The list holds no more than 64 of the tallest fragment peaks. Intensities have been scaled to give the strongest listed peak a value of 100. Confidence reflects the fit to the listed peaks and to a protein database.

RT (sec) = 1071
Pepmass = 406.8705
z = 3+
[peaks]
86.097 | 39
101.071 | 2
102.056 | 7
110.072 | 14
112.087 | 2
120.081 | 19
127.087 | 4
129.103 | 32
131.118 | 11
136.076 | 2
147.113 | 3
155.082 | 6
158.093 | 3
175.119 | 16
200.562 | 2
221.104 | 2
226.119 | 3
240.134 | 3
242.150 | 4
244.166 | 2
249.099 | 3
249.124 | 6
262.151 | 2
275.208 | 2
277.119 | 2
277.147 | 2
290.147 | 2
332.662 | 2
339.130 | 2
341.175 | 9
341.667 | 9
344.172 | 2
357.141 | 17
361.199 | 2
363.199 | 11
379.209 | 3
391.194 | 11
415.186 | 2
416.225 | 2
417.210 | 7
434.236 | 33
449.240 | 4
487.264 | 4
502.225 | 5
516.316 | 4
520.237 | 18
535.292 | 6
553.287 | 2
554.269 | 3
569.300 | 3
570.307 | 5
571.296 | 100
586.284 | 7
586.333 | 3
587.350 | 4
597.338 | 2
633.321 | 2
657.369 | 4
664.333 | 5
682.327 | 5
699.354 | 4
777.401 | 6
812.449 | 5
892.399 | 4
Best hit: TKPGSDIETDR, almost certain
Molecular formula: C49H83N15O21
Error: +0.7 ppm
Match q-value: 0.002
From protein: Flagellar M-ring protein (fliF, A0A0B7GQF1)
Precursor neutral mass: 1217.590 Da
Peptide ends: one end was not made by the enzyme
Order not shown by the fragments: T1-P3, G4-D6
Peak labels:
* 175.119 = y1 +R
* 290.147 = y2 +D
* 391.194 = y3 +T
* 520.237 = y4 +E
* 633.321 = y5 +I
* 892.399 = y8 +GSD
* 586.284 = b6
* 158.093 = y1-NH3
* 502.225 = y4-H2O
* 357.141 = internal-PGSD
* 86.097 = imm(L/I)
* 102.056 = imm(E)
* 112.087 = imm(R-NH3)

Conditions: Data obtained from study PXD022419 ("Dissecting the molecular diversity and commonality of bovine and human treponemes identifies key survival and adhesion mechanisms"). Peptides were generated by digestion with trypsin. Which instrument? Q Exactive.